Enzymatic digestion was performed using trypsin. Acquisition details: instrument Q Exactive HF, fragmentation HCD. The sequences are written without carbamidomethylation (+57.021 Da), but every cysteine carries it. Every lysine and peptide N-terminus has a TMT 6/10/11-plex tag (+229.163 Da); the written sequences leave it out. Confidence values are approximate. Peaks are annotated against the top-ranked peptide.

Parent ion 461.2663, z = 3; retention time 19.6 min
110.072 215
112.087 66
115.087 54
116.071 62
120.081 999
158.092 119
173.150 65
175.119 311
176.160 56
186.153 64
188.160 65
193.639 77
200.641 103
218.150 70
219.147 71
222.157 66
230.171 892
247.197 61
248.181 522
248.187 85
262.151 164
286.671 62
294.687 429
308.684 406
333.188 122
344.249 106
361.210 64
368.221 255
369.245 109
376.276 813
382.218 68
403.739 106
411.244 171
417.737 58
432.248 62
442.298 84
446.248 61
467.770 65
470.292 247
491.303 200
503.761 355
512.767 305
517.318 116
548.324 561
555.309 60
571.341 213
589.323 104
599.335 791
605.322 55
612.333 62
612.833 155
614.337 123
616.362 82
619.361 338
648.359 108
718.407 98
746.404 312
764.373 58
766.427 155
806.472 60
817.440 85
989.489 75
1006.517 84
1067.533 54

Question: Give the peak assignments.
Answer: 120.081: Imm-F; 230.171: whole tag; 376.276: y1; 599.335: b3-NH3; 548.324: y3; 308.684: b3++; 503.761: b7++; 619.361: y4; 746.404: b4-NH3; 470.292: b2-NH3; 491.303: y2; 766.427: y5; 817.440: b5-NH3; 1006.517: b7; 616.362: b3; 193.639: b1++; 989.489: b7-NH3; 382.218: b4++; 112.087: Imm-R-NH3; 446.248: b6++; 417.737: b5++

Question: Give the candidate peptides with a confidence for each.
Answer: RTEFAGDK
Confidence: 99%

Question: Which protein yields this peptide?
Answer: Mitochondrial import inner membrane translocase subunit TIM44 (TIMM44, O43615), residues 210 to 217.

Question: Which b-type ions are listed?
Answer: b1, b3, b4, b5, b6 and b7.

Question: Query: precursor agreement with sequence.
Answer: Calc. m/z 461.2662, error +0.3 ppm.